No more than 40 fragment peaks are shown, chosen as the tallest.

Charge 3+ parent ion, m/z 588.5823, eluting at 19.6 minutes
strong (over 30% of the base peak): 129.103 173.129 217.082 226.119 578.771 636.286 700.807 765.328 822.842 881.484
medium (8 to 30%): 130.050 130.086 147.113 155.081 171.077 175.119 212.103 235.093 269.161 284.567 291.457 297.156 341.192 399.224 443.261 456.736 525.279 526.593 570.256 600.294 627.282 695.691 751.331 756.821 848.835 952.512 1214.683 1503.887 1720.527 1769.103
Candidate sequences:
* RVVGNRDDEDDEEDT 0.99
PTMs: none
Chemical formula: C67H106N22O34
Theoretical neutral mass: 1762.7242 Da
Bond coverage: 7 of 14
Protein match: Thioredoxin-related transmembrane protein 1 (TMX1, A0A671WCC4)
Residues: 299-313
Residues whose order the peaks leave open: R1-D7, E9-D10
Explained peaks: 636.286 [b11++]; 217.082 [y2-H2O]; 822.842 [b14++]; 700.807 [b12++]; 765.328 [b13++]; 578.771 [b10++]; 456.736 [b8++]; 570.256 [b10-NH3++]; 756.821 [b13-NH3++]; 235.093 [y2]; 627.282 [b11-H2O++]; 399.224 [b7++]

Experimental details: organism=Sparus aurata. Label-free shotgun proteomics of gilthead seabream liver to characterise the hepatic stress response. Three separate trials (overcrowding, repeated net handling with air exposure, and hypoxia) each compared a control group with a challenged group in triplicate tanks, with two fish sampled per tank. Conditions of this sample: material: liver; trial: overcrowding; time: 54 days. Digest: trypsin. Data acquired on Q Exactive.